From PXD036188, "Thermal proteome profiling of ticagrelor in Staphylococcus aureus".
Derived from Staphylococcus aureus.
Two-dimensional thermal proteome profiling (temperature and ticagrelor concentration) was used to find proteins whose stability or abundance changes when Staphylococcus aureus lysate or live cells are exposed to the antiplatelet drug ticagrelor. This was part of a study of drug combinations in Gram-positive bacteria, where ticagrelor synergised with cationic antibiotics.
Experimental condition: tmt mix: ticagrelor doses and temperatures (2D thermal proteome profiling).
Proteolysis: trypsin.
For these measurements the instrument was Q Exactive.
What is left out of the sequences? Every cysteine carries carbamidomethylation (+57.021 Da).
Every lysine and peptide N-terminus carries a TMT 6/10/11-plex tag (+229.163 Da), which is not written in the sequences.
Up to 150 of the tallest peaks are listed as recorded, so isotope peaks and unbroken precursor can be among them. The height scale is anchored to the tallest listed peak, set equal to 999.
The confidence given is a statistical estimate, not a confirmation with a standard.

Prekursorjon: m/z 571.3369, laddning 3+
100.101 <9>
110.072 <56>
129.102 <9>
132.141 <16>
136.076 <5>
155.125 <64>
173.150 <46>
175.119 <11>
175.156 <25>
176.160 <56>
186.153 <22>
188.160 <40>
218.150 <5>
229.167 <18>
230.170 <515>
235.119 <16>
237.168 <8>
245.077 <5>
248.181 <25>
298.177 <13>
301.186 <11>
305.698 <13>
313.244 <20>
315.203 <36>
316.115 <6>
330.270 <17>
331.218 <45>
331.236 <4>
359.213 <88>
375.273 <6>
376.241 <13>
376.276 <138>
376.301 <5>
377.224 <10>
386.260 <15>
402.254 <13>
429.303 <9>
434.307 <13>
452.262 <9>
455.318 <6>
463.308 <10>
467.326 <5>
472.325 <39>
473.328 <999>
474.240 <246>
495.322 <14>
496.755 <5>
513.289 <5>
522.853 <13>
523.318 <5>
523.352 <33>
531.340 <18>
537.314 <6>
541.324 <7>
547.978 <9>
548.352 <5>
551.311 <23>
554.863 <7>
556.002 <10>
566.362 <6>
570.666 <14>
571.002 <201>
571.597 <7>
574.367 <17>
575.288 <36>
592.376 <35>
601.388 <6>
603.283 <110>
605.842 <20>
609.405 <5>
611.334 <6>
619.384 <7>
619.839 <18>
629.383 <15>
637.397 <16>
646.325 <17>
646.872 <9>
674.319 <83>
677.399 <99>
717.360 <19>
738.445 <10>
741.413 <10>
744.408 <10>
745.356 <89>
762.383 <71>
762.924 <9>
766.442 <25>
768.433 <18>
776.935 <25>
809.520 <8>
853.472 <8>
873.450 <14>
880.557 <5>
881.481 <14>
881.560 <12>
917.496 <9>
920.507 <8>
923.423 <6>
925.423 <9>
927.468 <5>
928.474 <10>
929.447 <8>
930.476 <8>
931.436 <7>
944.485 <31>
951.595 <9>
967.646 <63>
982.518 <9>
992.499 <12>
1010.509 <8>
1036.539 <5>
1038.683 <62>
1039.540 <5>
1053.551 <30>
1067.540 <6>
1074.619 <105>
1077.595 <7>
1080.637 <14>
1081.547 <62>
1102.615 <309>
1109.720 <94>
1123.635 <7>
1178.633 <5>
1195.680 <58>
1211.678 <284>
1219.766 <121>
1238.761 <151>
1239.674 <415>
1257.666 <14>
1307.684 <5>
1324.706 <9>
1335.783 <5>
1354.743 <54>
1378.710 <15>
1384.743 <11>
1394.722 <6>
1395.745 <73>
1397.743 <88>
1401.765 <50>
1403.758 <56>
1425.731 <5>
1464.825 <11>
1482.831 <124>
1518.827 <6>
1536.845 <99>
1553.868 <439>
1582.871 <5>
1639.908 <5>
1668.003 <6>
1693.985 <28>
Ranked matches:
- EDEAAKHPK (confidence 99%)
Mods: only the fixed ones; Monoisotopic mass: 1710.9873 Da; Backbone bonds with an ion: 8 of 8; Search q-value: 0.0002; Precursor neutral mass: 1710.989 Da
Fragment ions: 376.276 (y1+), 473.328 (y2+), 237.168 (y2++), 305.698 (y3++), 967.646 (y4+), 1038.683 (y5+), 1109.720 (y6+), 1238.761 (y7+), 677.399 (y8++), 359.213 (b1+), 474.240 (b2+), 603.283 (b3+), 674.319 (b4+), 745.356 (b5+), 1102.615 (b6+), 1239.674 (b7+), 455.318 (y2-H2O+), 592.376 (y3-H2O+), 1335.783 (y8-H2O+), 611.334 (b7-H2O++), 331.218 (a1+), 575.288 (a3+), 646.325 (a4+), 717.360 (a5+), 1074.619 (a6+), 1211.678 (a7+), 235.119 (internal HP), 245.077 (internal DE), 316.115 (internal DEA), 429.303 (internal AK), 467.326 (internal KH-CO), 495.322 (internal KH), 566.362 (internal AKH), 629.383 (internal EAAK), 637.397 (internal AAKH), 110.072 (immonium H), 230.170 (cleaved tag)